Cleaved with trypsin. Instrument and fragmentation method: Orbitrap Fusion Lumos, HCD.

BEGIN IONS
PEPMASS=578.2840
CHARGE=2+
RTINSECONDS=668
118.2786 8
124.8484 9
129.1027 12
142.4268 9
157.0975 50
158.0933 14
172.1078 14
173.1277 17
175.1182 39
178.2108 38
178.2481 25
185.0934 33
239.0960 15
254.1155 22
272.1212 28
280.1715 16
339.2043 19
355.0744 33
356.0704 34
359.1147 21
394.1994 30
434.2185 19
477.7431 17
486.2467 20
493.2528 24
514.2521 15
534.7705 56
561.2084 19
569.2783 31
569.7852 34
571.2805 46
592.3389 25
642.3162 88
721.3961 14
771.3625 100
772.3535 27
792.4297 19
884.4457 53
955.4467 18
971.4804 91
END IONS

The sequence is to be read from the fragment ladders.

With a charge of 2+, the precursor at m/z 578.2840 amounts to 1154.553 Da as a neutral molecule.

Beginning at water plus a proton (19.018), read the y ions from the C-terminus:
y1 175.1182: +156.1004 = R
y3 434.2185: +259.1003 = a gap that may be C + R, or M + Q (this step gives no order)
y4 571.2805: +137.0620 = H
y5 642.3162: +71.0357 = A
y6 771.3625: +129.0463 = E
y7 884.4457: +113.0832 = L/I
y8 971.4804: +87.0347 = S
Last y ion to MH+: 184.08 = a gap that may be P + S (this step gives no order)

We read the b series from the N-terminus, starting from a proton (1.007):
b2 185.0934: +184.0861 = a gap that may be P + S (this step gives no order)
b3 272.1212: +87.0278 = S
b5 514.2521: +242.1309 = a gap that may be E + L/I, or K + N (this step gives no order)

Together the steps give (184.0861 Da)SLEAH(259.1003 Da)R, with each open stretch written as its mass. Any L could be I.

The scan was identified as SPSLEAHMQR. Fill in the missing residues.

SP weighs 184.085, for the gap of 184.0861.
MQ weighs 259.099, for the gap of 259.1003.
Its calculated mass is 1154.550 Da, and the precursor gives 1154.553.

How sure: secure
Peak assignments: 175.12: y1, 434.22: y3, 571.28: y4, 642.32: y5, 771.36: y6, 884.45: y7, 971.48: y8, 486.25: y8 2+, 534.77: y9 2+, 185.09: b2, 272.12: b3, 514.25: b5, 158.09: y1-NH3, 254.12: b3-H2O, 157.10: a2, 569.28: prec-H2O 2+, 569.79: prec-H2O 2+ 13C